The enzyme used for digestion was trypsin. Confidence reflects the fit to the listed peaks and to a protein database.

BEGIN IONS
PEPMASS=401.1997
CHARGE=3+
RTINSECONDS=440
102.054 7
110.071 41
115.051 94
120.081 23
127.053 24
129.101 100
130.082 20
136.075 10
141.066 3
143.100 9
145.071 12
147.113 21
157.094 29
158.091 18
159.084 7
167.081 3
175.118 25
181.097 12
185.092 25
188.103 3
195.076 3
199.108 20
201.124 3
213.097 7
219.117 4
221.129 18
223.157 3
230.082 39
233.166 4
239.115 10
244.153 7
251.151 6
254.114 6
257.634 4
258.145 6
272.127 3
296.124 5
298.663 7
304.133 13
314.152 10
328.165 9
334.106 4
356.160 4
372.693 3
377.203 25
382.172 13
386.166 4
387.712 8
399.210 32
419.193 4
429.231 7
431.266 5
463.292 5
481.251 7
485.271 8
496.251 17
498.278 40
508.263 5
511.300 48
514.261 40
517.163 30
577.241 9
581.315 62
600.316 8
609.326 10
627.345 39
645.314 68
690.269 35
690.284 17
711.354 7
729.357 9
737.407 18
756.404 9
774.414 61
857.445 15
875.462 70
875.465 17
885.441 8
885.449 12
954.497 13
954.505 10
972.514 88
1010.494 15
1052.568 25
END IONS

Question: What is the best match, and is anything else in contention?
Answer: {"GGDPTFIHTEK": "99%"}

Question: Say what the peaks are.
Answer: 147.113 is y1, 377.203 is y3, 514.261 is y4, 257.634 is y4++, 627.345 is y5, 774.414 is y6, 387.712 is y6++, 875.462 is y7, 972.514 is y8, 115.051 is b2, 129.101 is y1-H2O, 258.145 is y2-H2O, 496.251 is y4-H2O, 756.404 is y6-H2O, 857.445 is y7-H2O, 429.231 is y7-H2O++, 954.505 is y8-H2O, 102.054 is imm. E, 110.071 is imm. H, 120.081 is imm. F

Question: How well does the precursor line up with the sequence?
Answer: By calculation the m/z is 401.1998, which means an error of -0.2 ppm.

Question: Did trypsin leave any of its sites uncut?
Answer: There are none.